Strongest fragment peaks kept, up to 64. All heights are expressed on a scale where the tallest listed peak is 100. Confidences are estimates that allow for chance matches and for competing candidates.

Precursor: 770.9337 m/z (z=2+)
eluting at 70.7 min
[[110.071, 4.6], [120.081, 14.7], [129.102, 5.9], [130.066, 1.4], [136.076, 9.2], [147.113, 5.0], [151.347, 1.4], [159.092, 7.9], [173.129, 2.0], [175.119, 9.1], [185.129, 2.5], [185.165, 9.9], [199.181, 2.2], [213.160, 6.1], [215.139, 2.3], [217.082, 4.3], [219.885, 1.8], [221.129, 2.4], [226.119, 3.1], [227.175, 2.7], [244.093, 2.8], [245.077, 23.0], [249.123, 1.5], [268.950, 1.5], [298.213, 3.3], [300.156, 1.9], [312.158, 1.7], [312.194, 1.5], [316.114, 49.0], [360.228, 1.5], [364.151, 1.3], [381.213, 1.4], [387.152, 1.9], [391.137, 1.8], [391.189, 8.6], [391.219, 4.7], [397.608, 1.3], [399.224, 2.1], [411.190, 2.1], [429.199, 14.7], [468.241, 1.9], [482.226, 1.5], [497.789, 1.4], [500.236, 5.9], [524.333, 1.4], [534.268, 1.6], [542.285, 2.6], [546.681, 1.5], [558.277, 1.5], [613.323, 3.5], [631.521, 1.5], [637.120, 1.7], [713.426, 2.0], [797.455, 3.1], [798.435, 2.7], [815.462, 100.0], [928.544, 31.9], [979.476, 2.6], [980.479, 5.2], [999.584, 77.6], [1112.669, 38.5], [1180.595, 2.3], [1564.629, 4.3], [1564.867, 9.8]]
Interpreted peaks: y1 at 175.119 | y7 at 815.462 | y8 at 928.544 | y9 at 999.584 | y10 at 1112.669 | y13(2+) at 713.426 | b2 at 245.077 | b3 at 316.114 | b4 at 429.199 | b5 at 542.285 | b6 at 613.323 | y7-H2O at 797.455 | y7-NH3 at 798.435 | b4-H2O at 411.190 | a2 at 217.082 | int AL at 185.129 | int LI-CO at 199.181 | int IT at 215.139 | int LI at 227.175 | int ALI at 298.213 | int PSIT at 399.224
Matches:
#1 DEALIAIPSITIER, confident, 99%
Molecular formula: C68H117N17O23
Intensity explained: 71%
Measured neutral mass: 1539.853 Da
Order not shown by the fragments: P8-E13

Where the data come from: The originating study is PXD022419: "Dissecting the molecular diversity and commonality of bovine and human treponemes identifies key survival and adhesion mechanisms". Conditions of this sample: organism: Treponema phagedenis; material: cell pellet. Enzyme used for proteolysis: trypsin. MS used: Q Exactive.